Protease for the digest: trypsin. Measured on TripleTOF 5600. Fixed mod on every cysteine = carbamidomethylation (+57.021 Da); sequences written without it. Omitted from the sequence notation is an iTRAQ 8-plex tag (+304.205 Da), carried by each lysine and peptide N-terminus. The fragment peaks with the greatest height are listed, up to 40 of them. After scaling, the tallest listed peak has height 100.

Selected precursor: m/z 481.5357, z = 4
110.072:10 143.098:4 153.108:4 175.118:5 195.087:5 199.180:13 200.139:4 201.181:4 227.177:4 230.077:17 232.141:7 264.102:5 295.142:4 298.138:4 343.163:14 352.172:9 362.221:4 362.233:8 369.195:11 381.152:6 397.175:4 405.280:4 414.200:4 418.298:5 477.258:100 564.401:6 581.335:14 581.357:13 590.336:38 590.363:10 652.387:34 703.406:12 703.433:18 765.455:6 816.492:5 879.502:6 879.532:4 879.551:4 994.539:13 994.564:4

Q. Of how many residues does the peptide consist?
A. It contains 15 residues.

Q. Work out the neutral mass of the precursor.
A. In daltons, 1922.114, from (m/z − 1.00728) × 4.

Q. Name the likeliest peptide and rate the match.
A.
- GDILLIDNLAVLHGR (confident)

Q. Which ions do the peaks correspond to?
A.
imm. H	110.072
y(1)	175.118
internal HG	195.087
internal IL-CO	199.180
internal IL	227.177
internal DN	230.077
y(2)	232.141
internal IDN	343.163
y(3)-NH3	352.172
b(1)	362.233
y(3)	369.195
internal DNLA	414.200
b(2)	477.258
y(5)	581.357
b(3)	590.336
y(6)	652.387
b(4)	703.433
y(7)	765.455
b(5)	816.492
y(8)	879.502
y(9)	994.539

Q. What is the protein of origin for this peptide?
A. TauD/TfdA-like domain-containing protein (Ahy_B08g094426, A0A444Y958), residues 286 to 300 (other genes whose proteins hold it: 1).

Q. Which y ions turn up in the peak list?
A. y1, y2, y3, y5, y6, y7, y8 and y9.